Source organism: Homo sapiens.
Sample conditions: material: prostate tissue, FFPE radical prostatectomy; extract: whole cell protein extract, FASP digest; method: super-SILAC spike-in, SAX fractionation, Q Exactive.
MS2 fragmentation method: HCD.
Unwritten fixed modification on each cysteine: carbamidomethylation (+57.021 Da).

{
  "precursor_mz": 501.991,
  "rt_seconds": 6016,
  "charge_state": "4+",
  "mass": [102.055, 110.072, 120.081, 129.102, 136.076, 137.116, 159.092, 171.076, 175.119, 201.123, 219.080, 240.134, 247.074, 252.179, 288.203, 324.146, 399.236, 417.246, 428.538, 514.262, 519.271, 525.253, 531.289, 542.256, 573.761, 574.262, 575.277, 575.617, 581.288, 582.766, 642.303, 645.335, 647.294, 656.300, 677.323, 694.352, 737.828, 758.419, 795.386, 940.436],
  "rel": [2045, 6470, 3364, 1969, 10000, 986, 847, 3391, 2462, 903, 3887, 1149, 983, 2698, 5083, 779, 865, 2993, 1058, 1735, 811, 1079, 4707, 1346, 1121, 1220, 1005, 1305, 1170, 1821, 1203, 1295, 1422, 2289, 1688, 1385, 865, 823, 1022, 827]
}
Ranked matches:
1) DMEKIWHHSFYNELR, almost certain, 99%
Elemental formula: C91H129N25O25S | Monoisotopic mass: 2003.9312 Da | Explained intensity: 72% | Bond coverage: 8 of 14 | Precursor neutral mass: 2003.935 Da | Residues whose order the peaks leave open: D1-M2, E3-H7, H8-S9
Assigned peaks: 136.076 [immonium Y], 110.072 [immonium H], 288.203 [y2], 531.289 [y4], 219.080 [a2], 120.081 [immonium F], 417.246 [y3], 175.119 [y1], 656.300 [b10++], 102.055 [immonium E], 582.766 [b9++], 514.262 [y4-NH3], 677.323 [y5-NH3], 647.294 [b10-H2O++], 694.352 [y5], 574.262 [b9-H2O++ isotope], 573.761 [b9-H2O++], 247.074 [b2], 399.236 [y3-H2O], 737.828 [b11++], 159.092 [immonium W], 940.436 [b7], 324.146 [int(WH)]